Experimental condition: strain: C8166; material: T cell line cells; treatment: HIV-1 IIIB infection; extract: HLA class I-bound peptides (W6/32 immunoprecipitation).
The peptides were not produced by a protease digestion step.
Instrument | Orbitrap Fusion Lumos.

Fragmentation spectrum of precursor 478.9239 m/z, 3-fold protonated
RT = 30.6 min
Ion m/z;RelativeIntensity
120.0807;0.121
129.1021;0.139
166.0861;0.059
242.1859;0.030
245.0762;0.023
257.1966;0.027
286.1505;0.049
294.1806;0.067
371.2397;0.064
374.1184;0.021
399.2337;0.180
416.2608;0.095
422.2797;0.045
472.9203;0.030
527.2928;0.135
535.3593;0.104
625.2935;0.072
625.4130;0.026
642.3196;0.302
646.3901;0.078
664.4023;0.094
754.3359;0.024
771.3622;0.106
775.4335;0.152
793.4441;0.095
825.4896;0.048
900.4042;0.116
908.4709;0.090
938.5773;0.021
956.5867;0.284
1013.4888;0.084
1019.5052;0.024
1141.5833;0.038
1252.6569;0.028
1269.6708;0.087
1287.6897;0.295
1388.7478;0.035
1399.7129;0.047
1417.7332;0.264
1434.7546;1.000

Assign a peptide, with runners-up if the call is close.
REIQDEELKKF (prob. 99%)

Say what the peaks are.
y1 = 166.0861 | y2 = 294.1806 | y3 = 422.2797 | y4 = 535.3593 | y5 = 664.4023 | y6 = 793.4441 | y7 = 908.4709 | b2 = 286.1505 | b3 = 399.2337 | b4 = 527.2928 | b5 = 642.3196 | b6 = 771.3622 | b7 = 900.4042 | b8 = 1013.4888 | b9 = 1141.5833 | b10 = 1269.6708 | y5-H2O = 646.3901 | y6-H2O = 775.4335 | y8-NH3 = 1019.5052 | b5-NH3 = 625.2935 | b6-NH3 = 754.3359 | b10-NH3 = 1252.6569 | a3 = 371.2397 | precursor-H2O+++ = 472.9203 | precursor = 1434.7546 | int(LK) = 242.1859 | int(DE) = 245.0762 | int(KK) = 257.1966 | int(DEE) = 374.1184 | imm. F = 120.0807

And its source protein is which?
AP-5 complex subunit zeta-1 (AP5Z1, O43299), residues 14 to 24.